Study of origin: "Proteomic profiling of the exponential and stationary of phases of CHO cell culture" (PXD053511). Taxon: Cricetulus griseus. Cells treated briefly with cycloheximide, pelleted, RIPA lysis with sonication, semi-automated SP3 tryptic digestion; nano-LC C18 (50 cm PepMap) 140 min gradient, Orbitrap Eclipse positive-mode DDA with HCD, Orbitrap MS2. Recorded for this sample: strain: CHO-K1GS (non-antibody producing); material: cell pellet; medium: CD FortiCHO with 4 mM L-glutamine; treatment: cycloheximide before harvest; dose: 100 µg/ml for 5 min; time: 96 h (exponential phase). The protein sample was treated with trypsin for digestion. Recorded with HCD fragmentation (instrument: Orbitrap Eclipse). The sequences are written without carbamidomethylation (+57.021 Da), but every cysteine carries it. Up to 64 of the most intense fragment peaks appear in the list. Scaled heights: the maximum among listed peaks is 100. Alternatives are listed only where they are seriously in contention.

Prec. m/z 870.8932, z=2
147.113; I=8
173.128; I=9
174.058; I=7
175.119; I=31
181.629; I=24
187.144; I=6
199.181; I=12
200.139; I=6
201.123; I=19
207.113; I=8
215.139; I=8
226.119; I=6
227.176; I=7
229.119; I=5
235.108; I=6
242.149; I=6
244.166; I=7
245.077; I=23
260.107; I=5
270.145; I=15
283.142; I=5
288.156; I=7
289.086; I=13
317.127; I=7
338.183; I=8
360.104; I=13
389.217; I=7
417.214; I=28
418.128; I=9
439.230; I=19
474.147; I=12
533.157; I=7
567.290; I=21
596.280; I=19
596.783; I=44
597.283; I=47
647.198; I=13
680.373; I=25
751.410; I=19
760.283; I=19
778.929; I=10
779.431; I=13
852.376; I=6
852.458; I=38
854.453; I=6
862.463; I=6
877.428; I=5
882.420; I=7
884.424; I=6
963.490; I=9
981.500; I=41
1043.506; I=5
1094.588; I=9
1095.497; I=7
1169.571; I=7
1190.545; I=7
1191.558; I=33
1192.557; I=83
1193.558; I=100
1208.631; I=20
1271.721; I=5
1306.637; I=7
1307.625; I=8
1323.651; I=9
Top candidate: (+42.01)-MDEDNLETALQTYR (high)
Chemical formula: C72H113N19O29S
Calculated monoisotopic mass: 1739.7672 Da
Intensity explained: 35%
Backbone bonds with an ion: 13 of 13
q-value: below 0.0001
From protein: Zinc finger CCCH-type with G patch domain-containing protein (Zgpat, A0A8C2QFX0)
Protein positions: 1-14
Protein's organism: Cricetulus griseus
Measured neutral mass: 1739.772 Da
Order not fixed by the main ion series: none
Peak assignments: 174.058 = b1+, 175.119 = y1+, 289.086 = b2+, 338.183 = y2+, 360.104 = internal-DED, 418.128 = b3+, 439.230 = y3+, 474.147 = internal-DEDN, 533.157 = b4+, 567.290 = y4+, 647.198 = b5+, 680.373 = y5+, 751.410 = y6+, 760.283 = b6+, 852.458 = y7+, 963.490 = y8-H2O+, 981.500 = y8+, 1094.588 = y9+, 1208.631 = y10+, 1306.637 = y11-NH3+, 1323.651 = y11+